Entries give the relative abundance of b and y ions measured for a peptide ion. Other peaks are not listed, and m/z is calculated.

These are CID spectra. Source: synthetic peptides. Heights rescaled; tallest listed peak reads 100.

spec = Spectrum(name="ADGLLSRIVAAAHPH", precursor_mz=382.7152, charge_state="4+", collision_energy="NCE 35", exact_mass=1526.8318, mz_array=[127.068,154.413,156.077,178.092,187.071,195.598,231.116,244.093,253.130,266.635,272.489,302.154,324.523,351.688,353.533,357.177,357.201,391.228,408.230,413.743,425.910,428.923,447.930,458.261,461.226,463.277,470.261,486.272,486.280,498.795,529.796,532.263,534.314,557.293,586.338,603.300,638.362,642.880,671.391,702.368,713.394,728.905,815.452,826.478,925.547], intensity_array=[1,1,1,1,7,1,1,1,1,1,1,3,1,2,22,3,3,80,2,1,1,4,100,1,3,1,1,25,25,1,7,3,1,1,6,6,1,1,1,1,1,1,1,1,1], ann=["y(2)(2+)","y(4)(3+)","y(1)","y(5)(3+)","b(2)","y(3)(2+)","y(4)(2+)","b(3)","y(2)","y(5)(2+)","y(8)(3+)","y(6)(2+)","y(9)(3+)","y(7)(2+)","y(10)(3+)","b(4)","b(7)(2+)","y(11)(3+)","y(8)(2+)","b(8)(2+)","b(13)(3+)","y(12)(3+)","y(13)(3+)","b(14)(3+)","y(4)","b(9)(2+)","b(5)","y(14)(3+)","y(9)(2+)","b(10)(2+)","y(10)(2+)","y(5)","b(11)(2+)","b(6)","y(11)(2+)","y(6)","b(13)(2+)","y(12)(2+)","y(13)(2+)","y(7)","b(7)","y(14)(2+)","y(8)","b(8)","b(9)"])

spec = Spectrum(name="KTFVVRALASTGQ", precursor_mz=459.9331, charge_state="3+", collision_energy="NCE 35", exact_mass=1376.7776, mz_array=[147.076,189.113,204.098,230.150,288.181,305.146,366.232,377.218,392.178,401.750,402.222,451.756,476.287,493.811,501.291,537.327,575.355,576.299,587.851,616.362,625.349,647.336,731.456,802.493,803.437,915.577,986.615,1001.574,1073.647], intensity_array=[11,1,11,1,2,4,1,1,6,1,1,2,1,21,1,16,1,1,93,100,14,1,1,1,1,1,1,1,1], ann=["y(1)","b(3)(2+)","y(2)","b(2)","b(5)(2+)","y(3)","b(6)(2+)","b(3)","y(4)","b(7)(2+)","y(8)(2+)","y(9)(2+)","b(4)","b(9)(2+)","y(10)(2+)","b(10)(2+)","b(5)","y(6)","b(11)(2+)","b(12)(2+)","y(12)(2+)","y(7)","b(6)","b(7)","y(8)","b(8)","b(9)","y(10)","b(10)"])

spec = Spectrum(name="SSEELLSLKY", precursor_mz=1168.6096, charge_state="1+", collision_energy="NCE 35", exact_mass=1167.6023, mz_array=[423.260,433.157,510.292,546.241,623.376,659.325,736.460,746.357,859.441,865.503,987.536,994.546,1081.578], intensity_array=[19,22,100,46,73,58,45,54,48,32,22,10,3], ann=["y(3)","b(4)","y(4)","b(5)","y(5)","b(6)","y(6)","b(7)","b(8)","y(7)","b(9)","y(8)","y(9)"])

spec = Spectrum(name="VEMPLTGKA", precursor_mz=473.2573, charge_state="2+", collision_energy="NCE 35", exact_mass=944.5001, mz_array=[218.150,229.118,245.155,275.171,293.682,359.202,360.159,376.219,423.723,457.212,489.303,570.296,586.356,671.343,717.396,728.365,846.439,856.460], intensity_array=[3,79,3,10,4,33,28,11,9,5,4,7,88,10,100,5,7,5], ann=["y(2)","b(2)","y(5)(2+)","y(3)","y(6)(2+)","y(7)(2+)","b(3)","y(4)","y(8)(2+)","b(4)","y(5)","b(5)","y(6)","b(6)","y(7)","b(7)","y(8)","b(8)"])

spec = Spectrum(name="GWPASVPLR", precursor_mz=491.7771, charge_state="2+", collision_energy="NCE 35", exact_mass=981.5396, mz_array=[175.119,244.108,286.182,288.203,321.700,341.161,370.227,385.256,412.198,463.266,484.324,499.230,571.356,598.298,642.393,695.351,739.446,808.435], intensity_array=[1,8,1,1,1,1,100,3,1,1,1,1,2,2,1,1,16,1], ann=["y(1)","b(2)","y(5)(2+)","y(2)","y(6)(2+)","b(3)","y(7)(2+)","y(3)","b(4)","y(8)(2+)","y(4)","b(5)","y(5)","b(6)","y(6)","b(7)","y(7)","b(8)"])

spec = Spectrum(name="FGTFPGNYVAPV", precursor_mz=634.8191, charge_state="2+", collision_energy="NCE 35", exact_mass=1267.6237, mz_array=[205.097,215.139,286.176,385.245,453.213,548.308,550.266,607.287,662.351,719.372,721.330,816.425,884.394,963.493,983.462,1054.499,1121.563], intensity_array=[1,34,13,3,23,19,10,43,3,1,7,64,8,2,29,100,2], ann=["b(2)","y(2)","y(3)","y(4)","b(4)","y(5)","b(5)","b(6)","y(6)","y(7)","b(7)","y(8)","b(8)","y(9)","b(9)","b(10)","y(11)"])

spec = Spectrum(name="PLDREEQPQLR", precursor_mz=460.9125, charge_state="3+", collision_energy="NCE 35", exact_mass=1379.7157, mz_array=[144.605,175.119,211.144,241.640,257.161,288.203,306.161,321.190,326.171,370.682,416.262,434.712,450.233,482.272,483.238,513.314,528.283,547.267,585.797,603.809,611.315,641.373,642.339,740.357,770.416,868.416,899.458,965.469], intensity_array=[1,2,7,1,19,4,3,1,3,9,7,57,2,2,2,78,8,3,100,1,1,12,72,7,1,10,1,1], ann=["y(2)(2+)","y(1)","b(2)","b(4)(2+)","y(4)(2+)","y(2)","b(5)(2+)","y(5)(2+)","b(3)","b(6)(2+)","y(3)","b(7)(2+)","y(7)(2+)","b(4)","b(8)(2+)","y(4)","y(8)(2+)","b(9)(2+)","y(9)(2+)","b(10)(2+)","b(5)","y(5)","y(10)(2+)","b(6)","y(6)","b(7)","y(7)","b(8)"])

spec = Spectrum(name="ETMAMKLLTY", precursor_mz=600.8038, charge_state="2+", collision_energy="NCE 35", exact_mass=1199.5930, mz_array=[182.081,231.098,283.129,362.138,396.213,403.201,420.238,433.175,485.759,509.297,510.267,536.282,564.216,637.392,692.311,768.432,805.395,839.470,918.479,970.510,1019.526,1071.558], intensity_array=[28,6,87,6,8,1,1,11,23,15,23,4,16,100,5,57,8,34,62,23,37,1], ann=["y(1)","b(2)","y(2)","b(3)","y(3)","b(7)(2+)","y(7)(2+)","b(4)","y(8)(2+)","y(4)","b(9)(2+)","y(9)(2+)","b(5)","y(5)","b(6)","y(6)","b(7)","y(7)","b(8)","y(8)","b(9)","y(9)"])

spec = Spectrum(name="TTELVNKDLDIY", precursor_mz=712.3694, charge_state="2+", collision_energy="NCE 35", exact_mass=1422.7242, mz_array=[203.103,295.165,332.145,383.703,410.192,445.229,451.235,490.258,523.276,544.298,565.290,611.322,621.832,638.303,658.341,661.846,766.398,786.436,880.441,901.463,979.509,1014.547,1092.594,1129.573,1221.636,1242.658,1322.684], intensity_array=[1,7,2,1,2,5,1,1,1,10,91,2,100,1,3,1,3,4,12,5,6,13,2,81,1,11,1], ann=["b(2)","y(2)","b(3)","y(6)(2+)","y(3)","b(4)","b(8)(2+)","y(8)(2+)","y(4)","b(5)","b(10)(2+)","y(10)(2+)","b(11)(2+)","y(5)","b(6)","y(11)(2+)","y(6)","b(7)","y(7)","b(8)","y(8)","b(9)","y(9)","b(10)","y(10)","b(11)","y(11)"])

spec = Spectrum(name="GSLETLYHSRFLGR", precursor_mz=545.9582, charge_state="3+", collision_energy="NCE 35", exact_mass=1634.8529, mz_array=[173.116,175.119,232.140,258.145,345.224,368.217,387.187,436.746,451.224,488.235,492.293,494.740,518.278,572.791,574.820,601.319,625.344,646.325,648.394,689.865,702.867,731.378,735.426,746.407,764.383,789.923,872.485,901.441,988.473,1035.548,1144.575], intensity_array=[1,1,1,1,1,10,3,15,1,3,20,1,29,2,17,1,54,1,1,100,1,1,1,32,1,1,1,2,1,1,1], ann=["y(3)(2+)","y(1)","y(2)","b(3)","y(3)","y(6)(2+)","b(4)","y(7)(2+)","b(8)(2+)","b(5)","y(4)","b(9)(2+)","y(8)(2+)","b(10)(2+)","y(9)(2+)","b(6)","y(10)(2+)","b(11)(2+)","y(5)","y(11)(2+)","b(12)(2+)","b(13)(2+)","y(6)","y(12)(2+)","b(7)","y(13)(2+)","y(7)","b(8)","b(9)","y(8)","b(10)"])

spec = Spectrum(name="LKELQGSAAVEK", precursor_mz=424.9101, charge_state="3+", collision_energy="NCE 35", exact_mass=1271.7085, mz_array=[147.113,186.118,188.116,223.634,242.186,259.153,276.155,302.669,306.689,331.179,335.200,371.229,375.224,378.716,395.209,414.235,446.261,449.753,451.751,484.313,499.287,516.272,517.298,563.809,580.320,604.330,612.372,661.352,669.393,756.425,789.410,827.462,898.499,902.494,997.568,1031.537], intensity_array=[3,1,1,3,13,6,6,11,51,13,5,7,20,11,13,10,42,3,3,10,11,9,49,2,32,17,10,100,5,3,1,2,1,1,1,1], ann=["y(1)","b(3)(2+)","y(3)(2+)","y(4)(2+)","b(2)","y(5)(2+)","y(2)","y(6)(2+)","b(5)(2+)","y(7)(2+)","b(6)(2+)","b(3)","y(3)","b(7)(2+)","y(8)(2+)","b(8)(2+)","y(4)","b(9)(2+)","y(9)(2+)","b(4)","b(10)(2+)","y(10)(2+)","y(5)","b(11)(2+)","y(11)(2+)","y(6)","b(5)","y(7)","b(6)","b(7)","y(8)","b(8)","b(9)","y(9)","b(10)","y(10)"])